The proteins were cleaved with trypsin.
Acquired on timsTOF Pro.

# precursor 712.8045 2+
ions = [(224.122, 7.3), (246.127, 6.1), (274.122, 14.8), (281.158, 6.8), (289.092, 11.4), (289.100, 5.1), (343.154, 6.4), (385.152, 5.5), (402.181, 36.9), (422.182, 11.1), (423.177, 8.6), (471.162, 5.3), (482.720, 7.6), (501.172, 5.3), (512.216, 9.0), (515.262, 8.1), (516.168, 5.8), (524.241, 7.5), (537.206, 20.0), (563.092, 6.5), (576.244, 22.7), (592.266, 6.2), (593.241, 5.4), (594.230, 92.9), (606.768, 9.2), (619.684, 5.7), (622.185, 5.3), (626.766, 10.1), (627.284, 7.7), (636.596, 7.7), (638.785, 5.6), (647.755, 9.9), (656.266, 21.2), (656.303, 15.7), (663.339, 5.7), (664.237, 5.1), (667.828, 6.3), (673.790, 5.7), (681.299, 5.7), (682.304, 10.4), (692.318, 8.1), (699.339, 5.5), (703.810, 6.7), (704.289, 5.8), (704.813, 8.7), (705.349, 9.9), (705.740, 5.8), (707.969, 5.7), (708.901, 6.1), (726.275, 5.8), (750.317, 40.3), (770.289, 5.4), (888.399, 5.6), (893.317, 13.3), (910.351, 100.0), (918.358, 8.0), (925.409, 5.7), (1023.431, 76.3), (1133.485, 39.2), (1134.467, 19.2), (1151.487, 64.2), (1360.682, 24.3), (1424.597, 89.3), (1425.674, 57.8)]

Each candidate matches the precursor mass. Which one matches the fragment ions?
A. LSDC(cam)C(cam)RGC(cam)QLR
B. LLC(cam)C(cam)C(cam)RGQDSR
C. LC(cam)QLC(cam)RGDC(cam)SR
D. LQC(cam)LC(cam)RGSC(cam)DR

Answer: C
For the b and y ions, the match counts are 1 for A, 1 for B, 11 for C and 8 for D.

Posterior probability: 0.90
Fragment ions: 246.127 = a2+; 274.122 = b2+; 289.100 = y5-NH3++; 385.152 = b3-NH3+; 402.181 = b3+; 422.182 = y3+; 515.262 = b4+; 537.206 = y4+; 594.230 = y5+; 647.755 = y10-NH3++; 656.266 = y10++; 703.810 = precursor-H2O++; 704.289 = precursor-NH3++; 750.317 = y6+; 893.317 = y7-NH3+; 910.351 = y7+; 1023.431 = y8+; 1133.485 = y9-H2O+; 1134.467 = y9-NH3+; 1151.487 = y9+